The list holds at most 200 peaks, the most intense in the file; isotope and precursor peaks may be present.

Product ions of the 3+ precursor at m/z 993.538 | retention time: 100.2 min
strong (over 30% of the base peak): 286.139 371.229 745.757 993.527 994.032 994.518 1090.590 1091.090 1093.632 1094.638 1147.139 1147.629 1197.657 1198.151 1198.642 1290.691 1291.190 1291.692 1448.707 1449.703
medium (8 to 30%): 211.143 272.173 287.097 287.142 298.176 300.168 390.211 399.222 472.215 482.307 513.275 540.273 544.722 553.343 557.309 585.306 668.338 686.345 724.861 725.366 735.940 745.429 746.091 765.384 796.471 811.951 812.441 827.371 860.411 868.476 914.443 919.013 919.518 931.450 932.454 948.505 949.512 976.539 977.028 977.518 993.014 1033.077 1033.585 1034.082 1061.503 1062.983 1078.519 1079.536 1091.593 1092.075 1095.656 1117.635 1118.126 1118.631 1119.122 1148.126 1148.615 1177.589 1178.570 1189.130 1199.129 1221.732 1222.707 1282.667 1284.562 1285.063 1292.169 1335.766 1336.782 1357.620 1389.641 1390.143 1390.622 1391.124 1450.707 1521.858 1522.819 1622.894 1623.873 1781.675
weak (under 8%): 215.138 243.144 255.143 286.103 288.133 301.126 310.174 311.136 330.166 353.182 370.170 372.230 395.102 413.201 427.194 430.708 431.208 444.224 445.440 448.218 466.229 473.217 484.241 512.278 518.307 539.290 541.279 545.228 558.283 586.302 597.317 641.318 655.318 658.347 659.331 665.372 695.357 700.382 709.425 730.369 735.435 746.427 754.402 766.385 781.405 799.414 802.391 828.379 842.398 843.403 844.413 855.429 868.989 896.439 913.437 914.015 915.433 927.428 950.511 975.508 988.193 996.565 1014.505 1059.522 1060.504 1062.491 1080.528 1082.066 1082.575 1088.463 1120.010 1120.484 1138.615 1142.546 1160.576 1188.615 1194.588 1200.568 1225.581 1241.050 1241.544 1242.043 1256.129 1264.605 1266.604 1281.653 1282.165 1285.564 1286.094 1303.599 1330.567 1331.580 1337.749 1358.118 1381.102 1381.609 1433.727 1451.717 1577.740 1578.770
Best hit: LGDLWTLDIDTLTWNKPSLSGVAPLPR (prob. 99%)
Elemental formula: C137H216N34O40
Calculated mass: 2977.5913 Da
Bond coverage: 19 of 26
Taxon: Homo sapiens
Measured neutral mass: 2977.592 Da
Peak identities: {"211.143": "int PL", "215.138": "int TL", "243.144": "int NK", "255.143": "y2-NH3", "272.173": "y2", "286.139": "b3", "287.142": "b3 13C", "288.133": "int WT", "298.176": "int PSL", "300.168": "int LW", "330.166": "int TLD", "371.229": "a4", "372.230": "a4 13C", "399.222": "b4", "472.215": "int GDLW", "473.217": "int GDLW 13C", "482.307": "y4", "553.343": "y5", "557.309": "a5", "585.306": "b5", "668.338": "b6-H2O", "686.345": "b6", "709.425": "y7", "796.471": "y8", "811.951": "y15++", "896.439": "b8-H2O", "914.443": "b8", "919.013": "y17++", "919.518": "y17++ 13C", "976.539": "y18++", "996.565": "y10", "1033.077": "y19++", "1033.585": "y19++ 13C", "1034.082": "y19++ 13C2", "1082.066": "y20-NH3++", "1082.575": "y20-NH3++ 13C", "1090.590": "y20++", "1091.090": "y20++ 13C", "1091.593": "y20++ 13C2", "1092.075": "b19++", "1093.632": "y11", "1094.638": "y11 13C", "1138.615": "y21-NH3++", "1147.139": "y21++", "1189.130": "y22-NH3++", "1197.657": "y22++", "1198.151": "y22++ 13C", "1198.642": "y22++ 13C2", "1221.732": "y12", "1290.691": "y23++", "1291.190": "y23++ 13C", "1291.692": "y23++ 13C2", "1335.766": "y13", "1521.858": "y14", "1622.894": "y15"}

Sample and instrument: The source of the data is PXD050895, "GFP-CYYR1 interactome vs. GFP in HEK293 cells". Species sampled: Homo sapiens. The study asks which proteins interact with the previously uncharacterised protein CYYR1. HEK293 cells were transfected with GFP-CYYR1 or GFP alone, and lysates were purified on GFP-Trap resin and compared by label-free quantitative proteomics, with five biological replicates per condition. Experimental condition: strain: HEK293; material: cell lysate; extract: GFP-Trap affinity pull-down. enzyme=trypsin. The fragmentation method was HCD, and the measurements were made on Q Exactive HF-X.